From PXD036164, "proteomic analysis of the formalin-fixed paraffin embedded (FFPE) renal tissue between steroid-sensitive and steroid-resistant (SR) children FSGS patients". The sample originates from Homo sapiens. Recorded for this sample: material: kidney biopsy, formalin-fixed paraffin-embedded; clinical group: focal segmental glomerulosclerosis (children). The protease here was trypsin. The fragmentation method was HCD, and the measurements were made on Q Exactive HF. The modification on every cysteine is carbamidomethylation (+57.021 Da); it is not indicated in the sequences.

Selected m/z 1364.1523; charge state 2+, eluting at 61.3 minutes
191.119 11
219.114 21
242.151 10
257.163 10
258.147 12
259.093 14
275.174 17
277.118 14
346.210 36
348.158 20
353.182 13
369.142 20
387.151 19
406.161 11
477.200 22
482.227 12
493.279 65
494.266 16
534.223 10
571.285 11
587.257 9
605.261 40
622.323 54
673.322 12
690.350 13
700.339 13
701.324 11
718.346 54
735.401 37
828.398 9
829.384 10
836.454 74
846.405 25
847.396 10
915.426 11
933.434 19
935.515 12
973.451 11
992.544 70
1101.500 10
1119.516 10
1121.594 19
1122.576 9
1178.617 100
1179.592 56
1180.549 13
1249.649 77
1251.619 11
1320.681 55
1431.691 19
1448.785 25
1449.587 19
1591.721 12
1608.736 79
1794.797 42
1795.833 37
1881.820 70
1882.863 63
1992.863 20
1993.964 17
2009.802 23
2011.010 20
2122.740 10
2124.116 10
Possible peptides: {"AFEEQLQSWCQAAGEGVTLEFAQK": "high"}
Molecular formula: C120H179N31O40S; Theoretical neutral mass: 2726.2646 Da; Precursor mass error: +9.3 ppm; Matched intensity: 63%; Bond coverage: 20 of 23; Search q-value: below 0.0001; Protein match: Aminoacylase-1 (ACY1, Q03154); Position in protein: 285-308; Organism: Homo sapiens; Neutral mass: 2726.290 Da; Order not shown by the fragments: A1-F2, C10-Q11, Q23-K24
Peak identities: 275.174 -> y2; 346.210 -> y3; 493.279 -> y4; 622.323 -> y5; 735.401 -> y6; 836.454 -> y7; 935.515 -> y8; 992.544 -> y9; 1121.594 -> y10; 1178.617 -> y11; 1249.649 -> y12; 1320.681 -> y13; 219.114 -> b2; 348.158 -> b3; 477.200 -> b4; 605.261 -> b5; 718.346 -> b6; 846.405 -> b7; 933.434 -> b8; 1119.516 -> b9; 1992.863 -> b18; 257.163 -> y2-H2O; 258.147 -> y2-NH3; 587.257 -> b5-H2O; 700.339 -> b6-H2O; 701.324 -> b6-NH3; 828.398 -> b7-H2O; 829.384 -> b7-NH3; 915.426 -> b8-H2O; 1101.500 -> b9-H2O; 191.119 -> a2; 690.350 -> a6; 242.151 -> internal QL; 259.093 -> internal EE; 277.118 -> internal FE; 369.142 -> internal EEQ-H2O; 387.151 -> internal EEQ; 406.161 -> internal FEE; 534.223 -> internal FEEQ